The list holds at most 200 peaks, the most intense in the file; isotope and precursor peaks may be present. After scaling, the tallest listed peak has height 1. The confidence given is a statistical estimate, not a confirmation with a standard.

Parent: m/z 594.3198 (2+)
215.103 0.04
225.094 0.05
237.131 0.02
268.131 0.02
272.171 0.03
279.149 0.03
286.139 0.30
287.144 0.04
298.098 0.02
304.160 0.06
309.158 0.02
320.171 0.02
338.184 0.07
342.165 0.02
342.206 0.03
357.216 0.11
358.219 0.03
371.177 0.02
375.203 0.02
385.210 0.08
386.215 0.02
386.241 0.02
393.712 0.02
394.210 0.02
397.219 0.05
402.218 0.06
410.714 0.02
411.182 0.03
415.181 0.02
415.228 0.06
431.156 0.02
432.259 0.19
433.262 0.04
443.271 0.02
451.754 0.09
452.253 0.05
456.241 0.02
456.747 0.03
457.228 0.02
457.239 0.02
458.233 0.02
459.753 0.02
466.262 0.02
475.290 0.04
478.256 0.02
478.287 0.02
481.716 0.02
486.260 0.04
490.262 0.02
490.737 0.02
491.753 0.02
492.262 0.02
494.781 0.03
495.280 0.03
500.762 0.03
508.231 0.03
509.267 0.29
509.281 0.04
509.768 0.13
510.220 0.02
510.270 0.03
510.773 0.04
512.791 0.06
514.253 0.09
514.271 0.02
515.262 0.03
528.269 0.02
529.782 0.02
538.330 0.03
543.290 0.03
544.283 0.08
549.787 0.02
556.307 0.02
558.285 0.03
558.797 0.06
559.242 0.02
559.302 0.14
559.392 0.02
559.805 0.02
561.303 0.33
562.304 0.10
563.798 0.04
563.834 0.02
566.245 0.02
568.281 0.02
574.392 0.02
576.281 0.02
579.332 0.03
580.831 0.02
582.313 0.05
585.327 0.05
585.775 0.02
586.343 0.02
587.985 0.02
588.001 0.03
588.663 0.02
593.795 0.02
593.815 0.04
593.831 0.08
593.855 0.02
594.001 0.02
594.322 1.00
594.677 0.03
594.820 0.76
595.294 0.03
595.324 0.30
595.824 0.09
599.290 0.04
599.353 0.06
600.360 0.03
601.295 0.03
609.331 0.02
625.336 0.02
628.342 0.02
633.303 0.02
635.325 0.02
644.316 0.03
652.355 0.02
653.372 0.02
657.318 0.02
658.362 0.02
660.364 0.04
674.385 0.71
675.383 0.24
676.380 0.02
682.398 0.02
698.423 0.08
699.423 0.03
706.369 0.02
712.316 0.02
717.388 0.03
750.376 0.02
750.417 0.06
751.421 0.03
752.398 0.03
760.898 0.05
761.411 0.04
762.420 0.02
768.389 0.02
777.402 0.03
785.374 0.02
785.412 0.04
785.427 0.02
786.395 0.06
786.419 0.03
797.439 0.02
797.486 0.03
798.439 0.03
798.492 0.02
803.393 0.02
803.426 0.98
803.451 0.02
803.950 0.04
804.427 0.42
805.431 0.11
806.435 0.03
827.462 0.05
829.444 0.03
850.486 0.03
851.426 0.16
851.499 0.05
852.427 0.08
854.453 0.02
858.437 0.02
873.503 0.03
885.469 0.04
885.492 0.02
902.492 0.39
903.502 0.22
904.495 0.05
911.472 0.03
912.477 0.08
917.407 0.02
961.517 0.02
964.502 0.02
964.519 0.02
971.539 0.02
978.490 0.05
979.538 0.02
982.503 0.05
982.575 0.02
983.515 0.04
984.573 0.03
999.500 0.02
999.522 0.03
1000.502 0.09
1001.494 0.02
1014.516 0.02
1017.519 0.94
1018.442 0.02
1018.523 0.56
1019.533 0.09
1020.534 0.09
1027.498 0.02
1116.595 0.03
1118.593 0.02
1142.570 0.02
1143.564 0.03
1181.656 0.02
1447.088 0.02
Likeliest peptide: AVDVELEKER
Assignment confidence: 0.99
Modifications: none
Formula: C50H86N14O19
Mass error: +4.8 ppm
Neutral mass: 1186.625 Da
What each peak is:
215.103	int. VD
268.131	b3-H2O
286.139	b3
287.144	b3 isotope
304.160	y2
342.206	int. VEL
357.216	a4
358.219	a4 isotope
385.210	b4
386.215	b4 isotope
402.218	y6(2+)
415.228	y3-NH3
432.259	y3
433.262	y3 isotope
451.754	y7(2+)
452.253	y7(2+) isotope
457.228	int. DVEL
486.260	a5
500.762	y8-NH3(2+)
509.267	y8(2+)
509.768	y8(2+) isotope
510.270	y8(2+) 2nd isotope
510.773	y8(2+) 3rd isotope
514.253	b5
543.290	y4-H2O
544.283	y4-NH3
549.787	y9-H2O(2+)
558.797	y9(2+)
561.303	y4
562.304	y4 isotope
594.322	precursor(2+)
594.820	precursor(2+) isotope
595.324	precursor(2+) 2nd isotope
595.824	precursor(2+) 3rd isotope
609.331	b6-H2O
674.385	y5
675.383	y5 isotope
785.412	y6-H2O
786.395	y6-NH3
786.419	y6-H2O isotope
803.426	y6
804.427	y6 isotope
805.431	y6 2nd isotope
806.435	y6 3rd isotope
885.469	y7-NH3
902.492	y7
903.502	y7 isotope
999.500	y8-H2O
1000.502	y8-NH3
1017.519	y8
1018.523	y8 isotope
1019.533	y8 2nd isotope
1020.534	y8 3rd isotope
1116.595	y9

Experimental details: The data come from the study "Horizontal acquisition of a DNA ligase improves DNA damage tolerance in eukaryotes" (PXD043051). Species: Adineta vaga. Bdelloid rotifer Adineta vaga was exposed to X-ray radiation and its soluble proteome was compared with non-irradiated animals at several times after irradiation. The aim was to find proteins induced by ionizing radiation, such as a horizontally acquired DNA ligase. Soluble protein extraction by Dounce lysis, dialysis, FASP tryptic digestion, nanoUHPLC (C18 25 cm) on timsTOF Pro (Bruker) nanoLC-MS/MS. Recorded for this sample: material: whole animal soluble protein extract. Cleavage enzyme: trypsin. Acquired on timsTOF Pro.